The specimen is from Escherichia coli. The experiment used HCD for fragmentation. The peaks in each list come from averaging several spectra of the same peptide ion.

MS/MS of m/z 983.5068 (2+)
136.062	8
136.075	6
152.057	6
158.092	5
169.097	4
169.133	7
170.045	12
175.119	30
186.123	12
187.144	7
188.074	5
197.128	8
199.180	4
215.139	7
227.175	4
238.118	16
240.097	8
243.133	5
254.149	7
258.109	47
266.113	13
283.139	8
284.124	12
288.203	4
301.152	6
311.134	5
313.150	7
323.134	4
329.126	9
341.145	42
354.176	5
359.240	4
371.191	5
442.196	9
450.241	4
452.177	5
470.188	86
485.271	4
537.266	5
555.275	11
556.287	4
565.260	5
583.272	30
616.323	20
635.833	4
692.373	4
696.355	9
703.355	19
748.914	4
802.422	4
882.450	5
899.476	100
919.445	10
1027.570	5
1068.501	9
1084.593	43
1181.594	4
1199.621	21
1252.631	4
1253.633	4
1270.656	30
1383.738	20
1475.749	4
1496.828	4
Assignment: Q[-17.0265]TAGEILADGKPVSPC[+57.0215]ALR
Probability correct: 99%
Monoisotopic mass: 1964.9990 Da; Intensity explained: 83%; Bonds covered: 15 of 18; Organism: Escherichia coli; Residues the ladder does not order: Q1-A3, P15-C16
Ion assignments: 158.092 y1-17, 169.133 int. PV-28, 175.119 y1, 186.123 int. GK, 197.128 int. PV, 199.180 int. IL-28, 215.139 int. EI-28, 227.175 int. IL, 240.097 int. AGE-18, 243.133 int. EI, 258.109 int. AGE, 266.113 b3-18, 284.124 b3, 288.203 y2, 301.152 int. DGK, 313.150 a4, 323.134 b4-18, 329.126 int. PC[+57.0215]A, 341.145 b4, 359.240 y3, 371.191 int. AGEI, 442.196 a5, 452.177 b5-18, 470.188 b5, 555.275 a6, 556.287 a6 M+1, 565.260 b6-18, 583.272 b6, 616.323 y5, 635.833 y12^2, 692.373 y13^2, 696.355 b7, 703.355 y6, 748.914 y14^2, 802.422 y7, 899.476 y8, 1027.570 y9, 1084.593 y10, 1199.621 y11, 1253.633 y12-17, 1270.656 y12, 1383.738 y13, 1496.828 y14